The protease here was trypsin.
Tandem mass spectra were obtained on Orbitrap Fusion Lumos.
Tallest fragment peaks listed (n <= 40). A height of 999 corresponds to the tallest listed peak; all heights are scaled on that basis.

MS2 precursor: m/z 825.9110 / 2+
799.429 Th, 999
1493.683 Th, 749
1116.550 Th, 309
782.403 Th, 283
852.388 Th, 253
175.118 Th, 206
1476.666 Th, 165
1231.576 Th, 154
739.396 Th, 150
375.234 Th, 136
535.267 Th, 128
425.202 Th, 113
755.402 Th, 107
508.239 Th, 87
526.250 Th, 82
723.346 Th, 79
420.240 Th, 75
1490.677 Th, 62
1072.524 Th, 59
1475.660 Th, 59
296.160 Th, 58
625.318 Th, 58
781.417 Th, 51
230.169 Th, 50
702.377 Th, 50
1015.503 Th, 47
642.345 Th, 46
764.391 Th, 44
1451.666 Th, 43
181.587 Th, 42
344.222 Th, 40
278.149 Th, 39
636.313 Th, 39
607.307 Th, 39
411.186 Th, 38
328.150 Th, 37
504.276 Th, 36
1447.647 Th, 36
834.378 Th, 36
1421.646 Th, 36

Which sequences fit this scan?
#1 [TMTpro]-DDTSEPPTETVR - near certain

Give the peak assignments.
175.118 y1, 278.149 int(PPT-H2O), 296.160 int(PPT), 328.150 int(PTE), 375.234 y3, 411.186 int(SEPP), 420.240 b1, 425.202 int(EPPT), 504.276 y4, 526.250 int(PPTET), 535.267 b2, 625.318 int(PPTETV), 636.313 b3, 702.377 y6, 723.346 b4, 781.417 y7-H2O, 782.403 y7-NH3, 799.429 y7, 834.378 b5-H2O, 852.388 b5, 1015.503 y9, 1116.550 y10, 1231.576 y11